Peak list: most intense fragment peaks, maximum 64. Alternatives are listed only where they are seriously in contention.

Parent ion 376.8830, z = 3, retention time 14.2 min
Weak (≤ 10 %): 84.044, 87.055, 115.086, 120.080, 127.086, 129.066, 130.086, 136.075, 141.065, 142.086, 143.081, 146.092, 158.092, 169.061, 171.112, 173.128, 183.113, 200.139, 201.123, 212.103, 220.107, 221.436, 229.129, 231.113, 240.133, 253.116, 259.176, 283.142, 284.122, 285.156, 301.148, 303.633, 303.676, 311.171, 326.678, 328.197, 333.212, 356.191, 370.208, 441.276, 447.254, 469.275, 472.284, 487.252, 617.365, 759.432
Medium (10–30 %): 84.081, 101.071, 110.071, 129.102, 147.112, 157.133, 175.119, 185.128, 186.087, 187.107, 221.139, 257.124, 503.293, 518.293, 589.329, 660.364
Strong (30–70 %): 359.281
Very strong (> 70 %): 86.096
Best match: IAGQVAAANK(cm)K
ID confidence: more likely than not
Alternative assignments: nothing close
Annotation: 86.096 [imm(L/I)], 257.124 [int. AGQ], 101.071 [imm(Q)], 660.364 [y6], 589.329 [y5], 84.081 [imm(K-NH3)], 157.133 [a2], 185.128 [b2], 129.102 [y1-H2O], 147.112 [y1], 518.293 [y4], 84.044 [imm(Q-NH3)], 333.212 [y2], 370.208 [b4], 130.086 [y1-NH3], 759.432 [y7], 447.254 [y3], 356.191 [int. AGQV], 469.275 [b5], 285.156 [int. GQV], 87.055 [imm(N)]

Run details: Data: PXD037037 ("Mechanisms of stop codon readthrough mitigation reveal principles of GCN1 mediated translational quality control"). The study's record names Caenorhabditis elegans and Homo sapiens. Cleaved with trypsin. Data were collected with HCD fragmentation on Q Exactive HF.